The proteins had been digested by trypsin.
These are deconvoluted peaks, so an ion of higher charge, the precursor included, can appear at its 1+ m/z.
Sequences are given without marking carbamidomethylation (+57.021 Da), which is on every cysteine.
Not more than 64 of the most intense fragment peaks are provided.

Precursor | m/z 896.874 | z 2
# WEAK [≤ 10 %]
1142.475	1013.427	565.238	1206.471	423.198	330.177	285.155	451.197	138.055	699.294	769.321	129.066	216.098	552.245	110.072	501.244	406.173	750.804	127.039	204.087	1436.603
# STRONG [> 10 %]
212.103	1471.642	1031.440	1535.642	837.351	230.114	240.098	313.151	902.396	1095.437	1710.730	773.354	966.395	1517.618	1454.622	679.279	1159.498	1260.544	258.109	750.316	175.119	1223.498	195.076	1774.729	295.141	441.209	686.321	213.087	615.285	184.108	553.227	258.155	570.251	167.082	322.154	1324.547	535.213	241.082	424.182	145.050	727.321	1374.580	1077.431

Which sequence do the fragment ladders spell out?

The precursor ion (m/z 896.874, charge 2+) has a neutral mass of 1791.733 Da.

y series, C-terminal residue first, counted from water plus a proton (19.018):
y1 175.119: +156.101 = R
y2 322.154: +147.035 = M(+15.99)
y3 451.197: +129.043 = E
y4 565.238: +114.041 = N
y5 679.279: +114.041 = N
y6 750.316: +71.037 = A
y7 837.351: +87.035 = S
y8 966.395: +129.044 = E
y9 1095.437: +129.042 = E
y10 1223.498: +128.061 = Q
y11 1324.547: +101.049 = T
y13 1535.642: +211.095 = perhaps N + P (order unknown)
How far from the last y ion to MH+? 257.10 = perhaps A + W, or C(+57.02) + P, or E + Q (order unknown)

Beginning at a proton (1.007), read the b ions from the N-terminus:
b2 258.109: +257.102 = perhaps A + W, or C(+57.02) + P, or E + Q (order unknown)
b 570.251: +312.142 = an unresolved gap

Result: [257.102][211.095]TQEESANNEM[+15.9949]R, incomplete where a mass is shown.

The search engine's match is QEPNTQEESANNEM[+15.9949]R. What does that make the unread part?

257.102 Da is QE, whose residues add up to 257.101.
211.095 Da is PN, whose residues add up to 211.096.
Whole peptide: calculated 1791.733 Da, measured 1791.733.

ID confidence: 99%
Peak identities: y(1) at 175.119, a(2) at 230.114, b(2)-H2O at 240.098, b(2)-NH3 at 241.082, b(2) at 258.109, y(2)-CH4SO at 258.155, int. PNT-H2O at 295.141, int. PNT at 313.151, y(2) at 322.154, int. PNTQ at 441.209, y(3) at 451.197, y(4)-CH4SO at 501.244, b(5)-H2O at 552.245, b(5)-NH3 at 553.227, y(4) at 565.238, b(5) at 570.251, y(5)-CH4SO at 615.285, y(5) at 679.279, y(6)-CH4SO at 686.321, int. PNTQEE at 699.294, y(6) at 750.316, y(7)-CH4SO at 773.354, y(7) at 837.351, y(8)-CH4SO at 902.396, y(8) at 966.395, y(9)-CH4SO at 1031.440, y(9)-H2O at 1077.431, y(9) at 1095.437, y(10)-CH4SO at 1159.498, y(10)-NH3 at 1206.471, y(10) at 1223.498, y(11)-CH4SO at 1260.544, y(11) at 1324.547, y(12)-CH4SO at 1374.580, y(13)-CH4SO at 1471.642, y(13)-H2O at 1517.618, y(13) at 1535.642